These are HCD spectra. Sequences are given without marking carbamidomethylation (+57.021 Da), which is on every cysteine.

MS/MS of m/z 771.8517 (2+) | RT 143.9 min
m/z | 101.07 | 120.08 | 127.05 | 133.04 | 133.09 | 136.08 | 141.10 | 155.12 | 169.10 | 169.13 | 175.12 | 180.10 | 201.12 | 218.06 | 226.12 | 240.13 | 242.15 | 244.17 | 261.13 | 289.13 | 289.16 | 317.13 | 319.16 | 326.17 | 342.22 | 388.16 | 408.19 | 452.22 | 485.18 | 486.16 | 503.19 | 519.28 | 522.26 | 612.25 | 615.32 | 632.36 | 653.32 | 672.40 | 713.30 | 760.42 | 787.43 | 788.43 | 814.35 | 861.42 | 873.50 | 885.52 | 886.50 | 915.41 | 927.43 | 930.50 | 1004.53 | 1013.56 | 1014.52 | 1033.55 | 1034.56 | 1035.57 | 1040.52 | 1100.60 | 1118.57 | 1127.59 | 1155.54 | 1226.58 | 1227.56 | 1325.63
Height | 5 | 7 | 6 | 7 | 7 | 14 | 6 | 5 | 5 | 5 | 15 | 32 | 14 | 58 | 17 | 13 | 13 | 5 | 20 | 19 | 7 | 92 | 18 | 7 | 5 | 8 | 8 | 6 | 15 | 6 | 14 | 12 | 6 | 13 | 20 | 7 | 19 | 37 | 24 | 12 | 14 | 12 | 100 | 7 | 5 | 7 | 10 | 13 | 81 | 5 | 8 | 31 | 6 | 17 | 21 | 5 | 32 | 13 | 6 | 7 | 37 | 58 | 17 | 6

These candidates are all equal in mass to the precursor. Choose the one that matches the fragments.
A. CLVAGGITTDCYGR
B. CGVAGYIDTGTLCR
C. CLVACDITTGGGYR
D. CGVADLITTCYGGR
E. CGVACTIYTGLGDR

Answer: D
b and y ions that find a matching peak: 1 for A, 7 for B, 2 for C, 14 for D and 7 for E.

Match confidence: almost certain
Fragment matches:
y(1) +R 175.12
y(3) +GG 289.16
y(4) +Y 452.22
y(5) +C 612.25
y(6) +T 713.30
y(7) +T 814.35
y(8) +I 927.43
y(9) +L 1040.52
y(10) +D 1155.54
y(11) +A 1226.58
b(2) +CG 218.06
b(3) +V 317.13
b(4) +A 388.16
b(5) +D 503.19
b(5)-H2O 485.18
a(1) 133.04
a(3) 289.13
imm(Y) 136.08